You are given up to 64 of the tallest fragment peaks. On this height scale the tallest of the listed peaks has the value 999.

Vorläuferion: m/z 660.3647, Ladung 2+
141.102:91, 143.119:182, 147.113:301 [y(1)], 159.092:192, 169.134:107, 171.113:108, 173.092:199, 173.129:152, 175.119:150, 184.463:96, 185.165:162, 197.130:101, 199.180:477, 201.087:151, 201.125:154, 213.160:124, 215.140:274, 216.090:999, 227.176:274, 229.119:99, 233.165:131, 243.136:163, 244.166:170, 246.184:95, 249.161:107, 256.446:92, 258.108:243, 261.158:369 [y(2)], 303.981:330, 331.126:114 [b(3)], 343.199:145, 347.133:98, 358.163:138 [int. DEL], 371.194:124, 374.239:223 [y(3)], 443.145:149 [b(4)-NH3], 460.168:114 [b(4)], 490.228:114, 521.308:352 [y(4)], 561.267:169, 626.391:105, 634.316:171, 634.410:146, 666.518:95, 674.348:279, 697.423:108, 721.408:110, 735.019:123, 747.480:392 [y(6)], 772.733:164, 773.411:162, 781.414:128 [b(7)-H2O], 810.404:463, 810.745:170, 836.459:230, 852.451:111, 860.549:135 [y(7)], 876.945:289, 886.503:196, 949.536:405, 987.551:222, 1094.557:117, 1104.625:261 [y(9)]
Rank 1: TNDELLLFLNK
Probability correct: 0.99
Modifications: none
Chemical formula: C60H98N14O19
Precursor error: +1.2 ppm
Share of listed intensity explained: 22%
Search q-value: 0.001
Source protein: A-kinase anchoring protein 11 (AKAP11, F1N388)
Organism: Bos taurus

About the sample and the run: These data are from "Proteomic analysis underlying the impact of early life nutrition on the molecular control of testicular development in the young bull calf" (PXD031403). Sample organism: Bos taurus. Recorded for this sample: material: testes parenchyma. The digesting enzyme was trypsin. These are HCD spectra acquired on Q Exactive.